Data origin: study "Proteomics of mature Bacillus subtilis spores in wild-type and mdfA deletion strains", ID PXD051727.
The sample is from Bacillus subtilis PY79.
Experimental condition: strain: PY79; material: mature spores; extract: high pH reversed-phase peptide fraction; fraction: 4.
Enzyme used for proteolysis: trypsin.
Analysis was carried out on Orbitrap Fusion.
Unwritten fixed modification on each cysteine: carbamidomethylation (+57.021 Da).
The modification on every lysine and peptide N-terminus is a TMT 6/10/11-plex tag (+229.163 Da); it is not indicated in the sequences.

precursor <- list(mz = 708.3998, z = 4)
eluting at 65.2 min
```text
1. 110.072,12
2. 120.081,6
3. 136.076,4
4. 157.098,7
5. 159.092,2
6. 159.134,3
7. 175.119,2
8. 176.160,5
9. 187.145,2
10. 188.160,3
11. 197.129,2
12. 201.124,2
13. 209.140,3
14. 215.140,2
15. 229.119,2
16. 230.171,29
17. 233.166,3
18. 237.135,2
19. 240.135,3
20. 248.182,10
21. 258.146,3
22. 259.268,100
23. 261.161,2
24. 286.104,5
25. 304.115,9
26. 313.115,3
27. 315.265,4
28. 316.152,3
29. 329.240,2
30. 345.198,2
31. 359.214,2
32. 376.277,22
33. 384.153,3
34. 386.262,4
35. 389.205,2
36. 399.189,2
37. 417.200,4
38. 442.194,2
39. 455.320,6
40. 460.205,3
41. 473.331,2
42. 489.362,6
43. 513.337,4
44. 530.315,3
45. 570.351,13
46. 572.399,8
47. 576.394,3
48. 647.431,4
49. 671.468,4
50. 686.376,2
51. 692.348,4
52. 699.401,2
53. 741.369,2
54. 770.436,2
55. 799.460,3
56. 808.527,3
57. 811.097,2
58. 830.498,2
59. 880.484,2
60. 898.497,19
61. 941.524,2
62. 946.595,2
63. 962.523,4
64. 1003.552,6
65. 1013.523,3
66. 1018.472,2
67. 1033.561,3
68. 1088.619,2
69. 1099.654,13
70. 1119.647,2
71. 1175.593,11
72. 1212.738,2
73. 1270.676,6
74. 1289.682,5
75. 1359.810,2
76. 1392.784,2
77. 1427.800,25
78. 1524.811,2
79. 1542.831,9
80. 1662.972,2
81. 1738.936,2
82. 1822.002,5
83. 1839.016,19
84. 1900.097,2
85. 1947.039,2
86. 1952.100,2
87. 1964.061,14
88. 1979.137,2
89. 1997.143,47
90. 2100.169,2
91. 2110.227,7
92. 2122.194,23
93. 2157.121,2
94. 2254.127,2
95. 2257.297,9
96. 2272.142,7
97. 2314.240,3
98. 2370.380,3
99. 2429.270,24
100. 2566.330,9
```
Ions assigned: -
Peptide call: no confident match
Measured neutral mass: 2829.570 Da